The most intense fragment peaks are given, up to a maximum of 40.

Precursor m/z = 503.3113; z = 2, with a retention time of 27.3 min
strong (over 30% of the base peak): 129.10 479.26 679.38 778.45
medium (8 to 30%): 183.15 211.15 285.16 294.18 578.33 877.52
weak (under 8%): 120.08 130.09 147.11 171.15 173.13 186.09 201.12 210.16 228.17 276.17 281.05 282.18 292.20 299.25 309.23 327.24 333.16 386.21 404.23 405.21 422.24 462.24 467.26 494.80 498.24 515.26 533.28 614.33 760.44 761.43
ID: KVVTVGQFK (very strong, 99%)
PTMs: none | Theoretical neutral mass: 1004.6019 Da | Error: +6.1 ppm | Bond coverage: 8 of 8 | Protein: Vacuolar protein sorting-associated protein 29 (VPS29, Q9UBQ0) | Location: 73-81 | Taxon: Homo sapiens | Measured neutral mass: 1004.608 Da | Residues the ladder does not order: none
Peak annotations: 120.08 = immonium F, 129.10 = y1-H2O, 130.09 = y1-NH3, 147.11 = y1, 173.13 = int. VT-CO, 186.09 = int. GQ, 201.12 = int. VT, 210.16 = b2-H2O, 211.15 = b2-NH3, 228.17 = b2, 276.17 = y2-H2O, 285.16 = int. VGQ, 294.18 = y2, 299.25 = a3, 309.23 = b3-H2O, 327.24 = b3, 333.16 = int. GQF, 386.21 = int. TVGQ, 404.23 = y3-H2O, 405.21 = y3-NH3, 422.24 = y3, 462.24 = y4-NH3, 479.26 = y4, 494.80 = precursor-NH3^2+, 578.33 = y5, 679.38 = y6, 760.44 = y7-H2O, 778.45 = y7, 877.52 = y8

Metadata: Sample organism: Homo sapiens. MS/MS fragmentation: HCD.